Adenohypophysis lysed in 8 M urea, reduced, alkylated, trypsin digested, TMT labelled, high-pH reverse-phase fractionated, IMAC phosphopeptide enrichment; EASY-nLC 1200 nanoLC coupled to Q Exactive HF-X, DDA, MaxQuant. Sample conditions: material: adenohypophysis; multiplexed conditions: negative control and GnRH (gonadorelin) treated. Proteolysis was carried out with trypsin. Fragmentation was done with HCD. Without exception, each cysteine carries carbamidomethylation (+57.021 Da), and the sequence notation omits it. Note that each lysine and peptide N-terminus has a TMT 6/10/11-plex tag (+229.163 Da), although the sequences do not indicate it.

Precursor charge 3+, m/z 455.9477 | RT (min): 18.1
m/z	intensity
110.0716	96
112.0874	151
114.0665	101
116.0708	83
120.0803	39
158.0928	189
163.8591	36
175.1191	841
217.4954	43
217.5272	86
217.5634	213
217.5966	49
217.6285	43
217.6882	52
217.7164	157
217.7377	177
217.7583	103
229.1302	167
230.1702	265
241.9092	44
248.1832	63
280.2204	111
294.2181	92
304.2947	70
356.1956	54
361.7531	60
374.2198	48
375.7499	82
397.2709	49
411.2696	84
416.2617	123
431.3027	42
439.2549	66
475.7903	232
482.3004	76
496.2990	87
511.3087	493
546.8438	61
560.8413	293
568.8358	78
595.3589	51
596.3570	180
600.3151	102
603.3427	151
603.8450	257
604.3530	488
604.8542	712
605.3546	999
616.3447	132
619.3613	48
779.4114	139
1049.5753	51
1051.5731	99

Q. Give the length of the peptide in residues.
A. It contains 8 residues.

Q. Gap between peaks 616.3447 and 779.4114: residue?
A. The step is 163.0667; tyrosine (Y) has residue mass 163.0633 and matches it.

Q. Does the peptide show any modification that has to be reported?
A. No modification to report.

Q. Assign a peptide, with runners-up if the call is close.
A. {"KYAEAVAR": "99%"}

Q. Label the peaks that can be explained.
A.
mz,ion
175.1191,y1
416.2617,y4
616.3447,y6
779.4114,y7
294.2181,b1²⁺
375.7499,b2²⁺
411.2696,b3²⁺
475.7903,b4²⁺
511.3087,b5²⁺
560.8413,b6²⁺
596.3570,b7²⁺
158.0928,y1-NH3
229.1302,y2-NH3
112.0874,imm. R-NH3
230.1702,cleaved tag

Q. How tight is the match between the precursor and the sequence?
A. Calculation gives m/z 455.9467, hence an error of +2.3 ppm.